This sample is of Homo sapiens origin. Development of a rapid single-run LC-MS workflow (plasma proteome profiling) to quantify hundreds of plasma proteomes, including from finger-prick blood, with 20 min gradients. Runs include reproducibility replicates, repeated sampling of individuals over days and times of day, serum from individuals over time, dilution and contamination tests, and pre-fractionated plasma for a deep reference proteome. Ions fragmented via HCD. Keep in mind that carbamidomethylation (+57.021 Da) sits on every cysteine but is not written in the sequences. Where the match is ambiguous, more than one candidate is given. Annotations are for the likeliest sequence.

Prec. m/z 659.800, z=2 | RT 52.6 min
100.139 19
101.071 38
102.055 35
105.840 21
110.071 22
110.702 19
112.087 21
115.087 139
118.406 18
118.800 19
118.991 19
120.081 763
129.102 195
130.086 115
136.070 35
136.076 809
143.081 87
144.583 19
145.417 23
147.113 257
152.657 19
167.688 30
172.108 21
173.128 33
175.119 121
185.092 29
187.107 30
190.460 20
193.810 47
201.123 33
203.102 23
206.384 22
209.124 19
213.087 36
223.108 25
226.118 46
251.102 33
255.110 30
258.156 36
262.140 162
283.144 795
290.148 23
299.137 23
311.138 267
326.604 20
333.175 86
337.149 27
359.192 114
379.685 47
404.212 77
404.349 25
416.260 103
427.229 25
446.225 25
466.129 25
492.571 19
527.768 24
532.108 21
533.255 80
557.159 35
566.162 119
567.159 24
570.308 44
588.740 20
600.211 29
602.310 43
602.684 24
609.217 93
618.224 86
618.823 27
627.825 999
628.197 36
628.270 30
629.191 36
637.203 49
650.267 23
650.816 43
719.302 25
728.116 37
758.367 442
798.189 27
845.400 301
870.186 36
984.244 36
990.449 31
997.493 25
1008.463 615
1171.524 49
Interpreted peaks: 147.113 y1 | 262.140 y2 | 359.192 y3 | 446.225 y4 | 533.255 y5 | 758.367 y7 | 379.685 y7++ | 845.400 y8 | 1008.463 y9 | 1171.524 y10 | 311.138 b2 | 129.102 y1-H2O | 130.086 y1-NH3 | 990.449 y9-H2O | 283.144 a2 | 185.092 internal-SP | 213.087 internal-PD | 223.108 internal-YS-CO | 226.118 internal-PQ | 251.102 internal-YS | 101.071 Imm-Q | 120.081 Imm-F | 136.076 Imm-Y
Ranked matches:
#1 FYYSPQSSPDK (0.99)
Mods: none
Share of listed intensity explained: 61%
Protein: Apolipoprotein B-100 (APOB, P04114)
Residues: 4024-4034
Species: Homo sapiens
Precursor neutral mass: 1317.585 Da
Order not fixed by the main ion series: P5-Q6